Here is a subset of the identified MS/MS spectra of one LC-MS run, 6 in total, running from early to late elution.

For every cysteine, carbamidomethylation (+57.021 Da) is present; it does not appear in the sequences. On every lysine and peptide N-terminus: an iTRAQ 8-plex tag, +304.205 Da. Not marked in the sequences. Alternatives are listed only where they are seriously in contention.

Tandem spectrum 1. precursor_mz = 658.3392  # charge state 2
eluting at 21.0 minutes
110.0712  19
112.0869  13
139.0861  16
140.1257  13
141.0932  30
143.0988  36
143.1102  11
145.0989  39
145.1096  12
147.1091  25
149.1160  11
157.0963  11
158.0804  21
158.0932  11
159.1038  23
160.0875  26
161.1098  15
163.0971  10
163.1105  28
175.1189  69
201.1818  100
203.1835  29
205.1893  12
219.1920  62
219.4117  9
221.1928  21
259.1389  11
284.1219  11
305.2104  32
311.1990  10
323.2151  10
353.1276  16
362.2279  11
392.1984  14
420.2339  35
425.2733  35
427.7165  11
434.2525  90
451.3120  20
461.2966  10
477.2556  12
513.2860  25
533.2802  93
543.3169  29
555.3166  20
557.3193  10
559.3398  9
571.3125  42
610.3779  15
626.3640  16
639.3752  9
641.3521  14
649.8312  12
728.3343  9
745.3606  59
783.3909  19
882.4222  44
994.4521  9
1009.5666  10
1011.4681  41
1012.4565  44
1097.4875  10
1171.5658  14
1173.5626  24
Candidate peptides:
1) EHPDAWTR (95%)
Error: +1.1 ppm | Intensity explained: 37% | Stretches of unproven order: P3-D4, W6-T7
Fragment ions:
- 533.2802: y4
- 434.2525: b1
- 175.1189: y1
- 745.3606: y6
- 882.4222: y7
- 571.3125: b2
- 305.2104: tag ion
- 543.3169: a2
- 110.0712: H immonium
- 783.3909: b4
- 392.1984: b4++
- 112.0869: R-NH3 immonium
- 649.8312: p-NH3++
- 427.7165: b5++
- 259.1389: y2-NH3
- 284.1219: internal PDA
- 158.0932: y1-NH3
- 728.3343: y6-NH3

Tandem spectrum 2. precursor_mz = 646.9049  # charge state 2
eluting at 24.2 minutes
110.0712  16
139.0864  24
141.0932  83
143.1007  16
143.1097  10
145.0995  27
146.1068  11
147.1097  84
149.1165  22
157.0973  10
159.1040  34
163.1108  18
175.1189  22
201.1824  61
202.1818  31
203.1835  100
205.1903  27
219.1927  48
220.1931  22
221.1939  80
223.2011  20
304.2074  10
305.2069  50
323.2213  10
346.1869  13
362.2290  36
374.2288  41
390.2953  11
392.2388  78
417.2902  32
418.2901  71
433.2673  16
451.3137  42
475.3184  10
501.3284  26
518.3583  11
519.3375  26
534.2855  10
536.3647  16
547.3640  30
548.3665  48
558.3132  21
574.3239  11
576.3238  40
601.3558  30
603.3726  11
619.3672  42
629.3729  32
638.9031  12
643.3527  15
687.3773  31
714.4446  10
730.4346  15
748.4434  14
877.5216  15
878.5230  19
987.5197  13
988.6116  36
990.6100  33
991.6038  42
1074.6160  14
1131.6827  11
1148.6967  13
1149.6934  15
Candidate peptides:
1) GPAAIQK (90%)
Error: -9.4 ppm | Intensity explained: 6% | Stretches of unproven order: P2-A4
Fragment ions:
- 451.3137: y1
- 362.2290: b1
- 601.3558: b4
- 714.4446: b5

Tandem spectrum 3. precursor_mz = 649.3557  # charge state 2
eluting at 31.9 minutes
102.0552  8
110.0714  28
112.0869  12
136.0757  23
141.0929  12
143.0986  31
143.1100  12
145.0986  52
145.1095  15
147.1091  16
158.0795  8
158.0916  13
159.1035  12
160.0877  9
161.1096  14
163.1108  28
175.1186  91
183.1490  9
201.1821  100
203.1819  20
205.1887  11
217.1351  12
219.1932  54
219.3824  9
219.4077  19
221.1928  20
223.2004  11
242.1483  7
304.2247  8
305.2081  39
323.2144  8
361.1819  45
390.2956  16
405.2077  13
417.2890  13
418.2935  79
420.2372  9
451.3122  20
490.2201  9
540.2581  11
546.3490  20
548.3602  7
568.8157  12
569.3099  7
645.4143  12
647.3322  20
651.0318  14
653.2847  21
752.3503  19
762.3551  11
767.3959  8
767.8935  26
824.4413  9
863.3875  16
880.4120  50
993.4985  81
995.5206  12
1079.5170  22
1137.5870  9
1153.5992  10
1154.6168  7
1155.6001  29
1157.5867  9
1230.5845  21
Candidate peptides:
1) IQVYEGER (98%)
Error: -0.9 ppm | Intensity explained: 34% | Stretches of unproven order: G6-E7
Fragment ions:
- 175.1186: y1
- 418.2935: b1
- 880.4120: y7
- 361.1819: y3
- 305.2081: tag ion
- 136.0757: Y immonium
- 653.2847: y5
- 546.3490: b2
- 752.3503: y6
- 390.2956: a1
- 863.3875: y7-NH3
- 158.0916: y1-NH3
- 112.0869: R-NH3 immonium
- 645.4143: b3
- 490.2201: y4
- 102.0552: E immonium

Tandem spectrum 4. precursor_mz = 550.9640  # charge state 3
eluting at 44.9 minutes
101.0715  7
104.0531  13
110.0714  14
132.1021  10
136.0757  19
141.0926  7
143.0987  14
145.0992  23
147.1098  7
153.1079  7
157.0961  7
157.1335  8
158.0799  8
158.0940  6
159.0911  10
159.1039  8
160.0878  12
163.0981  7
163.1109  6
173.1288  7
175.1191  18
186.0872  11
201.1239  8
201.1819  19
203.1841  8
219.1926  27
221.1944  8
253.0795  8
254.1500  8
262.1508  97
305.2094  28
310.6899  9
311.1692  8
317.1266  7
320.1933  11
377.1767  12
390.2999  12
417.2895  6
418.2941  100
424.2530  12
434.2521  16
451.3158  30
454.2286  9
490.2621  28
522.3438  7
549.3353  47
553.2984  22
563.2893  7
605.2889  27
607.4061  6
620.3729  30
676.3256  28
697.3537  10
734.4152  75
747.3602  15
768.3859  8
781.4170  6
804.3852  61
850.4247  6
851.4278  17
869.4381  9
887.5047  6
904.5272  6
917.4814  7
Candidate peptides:
1) IMANLGAADIDSR (99%)
Error: -0.7 ppm | Intensity explained: 54% | Stretches of unproven order: none
Fragment ions:
- 418.2941: b1
- 262.1508: y2
- 734.4152: b4
- 804.3852: y8
- 549.3353: b2
- 620.3729: b3
- 676.3256: y6
- 490.2621: y4
- 605.2889: y5
- 175.1191: y1
- 747.3602: y7
- 104.0531: M immonium
- 390.2999: a1
- 377.1767: y3
- 186.0872: internal AN
- 317.1266: internal MAN
- 904.5272: b6
- 158.0940: y1-NH3
- 887.5047: b6-NH3

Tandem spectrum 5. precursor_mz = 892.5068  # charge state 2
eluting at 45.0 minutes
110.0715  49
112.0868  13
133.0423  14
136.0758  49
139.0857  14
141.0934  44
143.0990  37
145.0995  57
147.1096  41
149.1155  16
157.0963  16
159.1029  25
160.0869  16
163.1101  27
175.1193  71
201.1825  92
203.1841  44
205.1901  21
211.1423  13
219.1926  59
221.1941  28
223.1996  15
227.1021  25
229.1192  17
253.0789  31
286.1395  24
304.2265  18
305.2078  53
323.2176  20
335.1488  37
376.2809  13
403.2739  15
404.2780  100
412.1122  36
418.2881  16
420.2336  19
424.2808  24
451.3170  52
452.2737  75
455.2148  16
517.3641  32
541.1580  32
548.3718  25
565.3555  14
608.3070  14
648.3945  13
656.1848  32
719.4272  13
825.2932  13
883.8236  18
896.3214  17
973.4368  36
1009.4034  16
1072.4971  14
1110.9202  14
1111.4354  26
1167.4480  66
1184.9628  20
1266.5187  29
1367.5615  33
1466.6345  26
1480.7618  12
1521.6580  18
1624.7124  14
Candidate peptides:
1) VIMAEELENK (90%)
Error: -1.1 ppm | Intensity explained: 15% | Stretches of unproven order: E5-E8
Fragment ions:
- 404.2780: b1
- 305.2078: tag ion
- 451.3170: y1
- 517.3641: b2
- 565.3555: y2
- 648.3945: b3
- 376.2809: a1
- 719.4272: b4

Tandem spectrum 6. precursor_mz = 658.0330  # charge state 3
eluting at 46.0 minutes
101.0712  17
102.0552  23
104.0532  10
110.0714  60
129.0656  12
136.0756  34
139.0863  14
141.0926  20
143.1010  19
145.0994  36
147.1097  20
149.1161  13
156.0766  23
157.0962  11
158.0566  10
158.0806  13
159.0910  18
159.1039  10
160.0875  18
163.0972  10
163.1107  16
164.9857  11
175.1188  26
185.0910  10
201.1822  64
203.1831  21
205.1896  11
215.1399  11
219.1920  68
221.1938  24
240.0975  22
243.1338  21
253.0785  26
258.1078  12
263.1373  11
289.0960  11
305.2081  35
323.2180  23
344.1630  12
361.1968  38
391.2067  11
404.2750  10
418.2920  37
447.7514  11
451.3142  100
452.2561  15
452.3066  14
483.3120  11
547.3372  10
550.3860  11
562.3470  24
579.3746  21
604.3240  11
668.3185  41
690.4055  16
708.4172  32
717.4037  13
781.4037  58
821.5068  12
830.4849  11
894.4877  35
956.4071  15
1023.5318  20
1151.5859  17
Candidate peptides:
1) M(ox)TDLLEQIEQK (99%)
Error: -1.8 ppm | Intensity explained: 32% | Stretches of unproven order: M1-D3
Fragment ions:
- 451.3142: y1
- 781.4037: b4
- 668.3185: b3
- 894.4877: b5
- 708.4172: y3
- 562.3470: y2-NH3
- 102.0552: E immonium
- 579.3746: y2
- 1023.5318: b6
- 1151.5859: b7
- 101.0712: Q immonium
- 690.4055: y3-H2O
- 717.4037: b4-CH4SO
- 821.5068: y4
- 830.4849: b5-CH4SO
- 604.3240: b3-CH4SO
- 104.0532: M immonium

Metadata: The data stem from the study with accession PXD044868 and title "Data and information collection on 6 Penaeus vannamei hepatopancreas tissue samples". Sample source (organism): Penaeus vannamei. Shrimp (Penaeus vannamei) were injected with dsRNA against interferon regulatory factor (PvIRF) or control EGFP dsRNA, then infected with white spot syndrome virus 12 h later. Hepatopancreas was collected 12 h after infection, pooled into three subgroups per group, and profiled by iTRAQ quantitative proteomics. Recorded for this sample: material: hepatopancreas; treatment: white spot syndrome virus infection; time: 12 h post infection. The proteins had been digested by trypsin. Data were collected on Q Exactive HF.